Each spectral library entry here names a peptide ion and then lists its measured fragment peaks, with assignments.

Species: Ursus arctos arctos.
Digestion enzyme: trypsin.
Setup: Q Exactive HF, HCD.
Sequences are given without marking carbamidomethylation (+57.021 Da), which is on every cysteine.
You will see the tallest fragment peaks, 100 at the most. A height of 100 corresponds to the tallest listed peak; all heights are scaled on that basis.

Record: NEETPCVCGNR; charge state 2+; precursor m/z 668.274
> 1231.494 3;
> 1092.456 22 (y9);
> 1074.443 5 (y9-H2O);
> 1068.445 2;
> 997.402 1;
> 963.414 25 (y8);
> 919.390 5;
> 898.339 2;
> 862.366 100 (y7);
> 845.344 5 (y7-NH3);
> 802.336 1;
> 771.358 3;
> 769.298 1;
> 765.314 10 (y6);
> 651.309 4;
> 650.332 2;
> 633.302 2;
> 625.294 9;
> 607.286 4;
> 605.282 9 (y5);
> 597.298 2;
> 584.731 1;
> 564.278 8;
> 538.264 7;
> 536.283 3;
> 517.191 1 (int. PCVC);
> 510.270 4;
> 506.215 12 (y4);
> 489.188 2 (y4-NH3);
> 482.211 2 (y8(2+));
> 474.183 4 (b4);
> 473.204 2 (y8-H2O(2+));
> 457.156 2 (b4-NH3);
> 456.174 2 (b4-H2O);
> 451.193 16;
> 439.145 2;
> 438.163 1;
> 433.183 2;
> 431.686 18 (y7(2+));
> 429.160 2;
> 425.177 5;
> 423.201 4;
> 411.149 1;
> 397.183 2;
> 380.193 1;
> 373.135 19 (b3);
> 370.124 4;
> 360.139 2 (int. EET);
> 359.027 1;
> 357.159 2 (int. PCV);
> 356.109 4 (b3-NH3);
> 355.207 2;
> 355.125 3 (b3-H2O);
> 352.114 2;
> 346.183 6 (y3);
> 342.129 3 (int. EET-H2O);
> 339.082 1;
> 338.183 2;
> 338.144 2;
> 338.096 2;
> 329.160 1 (y3-NH3);
> 324.118 1;
> 322.186 3;
> 320.135 1;
> 314.097 3;
> 302.205 2;
> 296.121 1;
> 267.109 5;
> 258.091 4 (int. PC);
> 251.151 3;
> 249.098 3;
> 244.093 33 (b2);
> 241.081 2;
> 239.113 1;
> 231.097 3 (int. ET);
> 230.096 2 (int. PC-CO);
> 227.066 6 (b2-NH3);
> 226.082 12 (b2-H2O);
> 223.155 1;
> 221.104 2;
> 217.082 1;
> 216.098 20 (a2);
> 213.087 4 (int. ET-H2O);
> 209.055 1;
> 199.071 6;
> 198.087 1;
> 185.092 1;
> 185.056 3;
> 181.060 3;
> 175.119 4 (y1);
> 171.076 3;
> 167.082 1;
> 157.061 2;
> 133.043 1 (imm. C(cam));
> 130.050 1;
> 129.102 1;
> 110.072 11;
> 102.055 10 (imm. E);
> 95.822 2;
> 95.814 3
Chance of being right: 0.99